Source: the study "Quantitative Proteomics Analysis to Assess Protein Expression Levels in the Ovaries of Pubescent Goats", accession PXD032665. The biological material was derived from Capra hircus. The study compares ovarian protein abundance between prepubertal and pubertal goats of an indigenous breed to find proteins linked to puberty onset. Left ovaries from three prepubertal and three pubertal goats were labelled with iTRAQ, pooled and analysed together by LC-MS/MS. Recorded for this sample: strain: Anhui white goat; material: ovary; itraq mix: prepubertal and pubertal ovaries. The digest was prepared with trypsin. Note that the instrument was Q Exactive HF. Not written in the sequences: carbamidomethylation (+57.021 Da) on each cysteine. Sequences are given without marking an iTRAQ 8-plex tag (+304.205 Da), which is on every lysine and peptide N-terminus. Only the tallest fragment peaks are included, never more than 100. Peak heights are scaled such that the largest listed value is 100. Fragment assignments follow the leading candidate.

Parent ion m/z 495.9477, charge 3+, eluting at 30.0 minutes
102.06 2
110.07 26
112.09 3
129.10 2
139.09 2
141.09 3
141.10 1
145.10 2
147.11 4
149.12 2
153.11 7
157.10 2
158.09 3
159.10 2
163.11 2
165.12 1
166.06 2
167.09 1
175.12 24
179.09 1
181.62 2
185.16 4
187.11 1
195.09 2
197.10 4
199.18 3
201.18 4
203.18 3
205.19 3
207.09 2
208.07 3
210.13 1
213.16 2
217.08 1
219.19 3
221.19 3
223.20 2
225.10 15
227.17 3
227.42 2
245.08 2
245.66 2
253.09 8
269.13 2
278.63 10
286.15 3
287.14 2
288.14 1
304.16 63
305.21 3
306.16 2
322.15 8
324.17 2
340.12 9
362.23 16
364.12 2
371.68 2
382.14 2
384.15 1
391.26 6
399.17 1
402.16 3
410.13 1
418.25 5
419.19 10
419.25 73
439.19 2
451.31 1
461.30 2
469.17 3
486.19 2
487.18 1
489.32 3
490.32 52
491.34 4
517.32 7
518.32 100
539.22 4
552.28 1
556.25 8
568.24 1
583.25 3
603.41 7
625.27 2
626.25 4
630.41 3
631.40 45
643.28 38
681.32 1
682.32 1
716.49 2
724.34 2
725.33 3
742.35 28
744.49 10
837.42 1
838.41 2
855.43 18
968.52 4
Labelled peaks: 175.12 y1, 304.16 y2, 419.19 y3, 556.25 y4, 278.63 y4++, 643.28 y5, 322.15 y5++, 742.35 y6, 371.68 y6++, 855.43 y7, 968.52 y8, 362.23 b1, 419.25 b2, 518.32 b3, 631.40 b4, 744.49 b5, 158.09 y1-NH3, 286.15 y2-H2O, 287.14 y2-NH3, 402.16 y3-NH3, 539.22 y4-NH3, 625.27 y5-H2O, 626.25 y5-NH3, 724.34 y6-H2O, 725.33 y6-NH3, 837.42 y7-H2O, 838.41 y7-NH3, 391.26 a2, 490.32 a3, 603.41 a4, 129.10 int(GV-CO), 157.10 int(GV), 185.16 int(VI-CO), 187.11 int(VS), 197.10 int(SH-CO), 199.18 int(IL-CO), 207.09 int(SH-H2O), 213.16 int(VI), 217.08 int(DE-CO), 225.10 int(SH), 227.17 int(IL), 245.08 int(DE), 253.09 int(HD), 306.16 int(VSH-H2O), 324.17 int(VSH), 340.12 int(SHD), 364.12 int(HDE-H2O), 382.14 int(HDE), 469.17 int(SHDE), 102.06 imm. E, 110.07 imm. H, 112.09 imm. R-NH3
ID: GGVILVSHDER 0.99
Modifications: only the fixed ones | Formula: C57[13C]7H108N19[15N]O20 | Calculated monoisotopic mass: 1484.8254 Da | Precursor error: -2.8 ppm | Matched intensity: 86% | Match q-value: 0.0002 | Precursor neutral mass: 1484.821 Da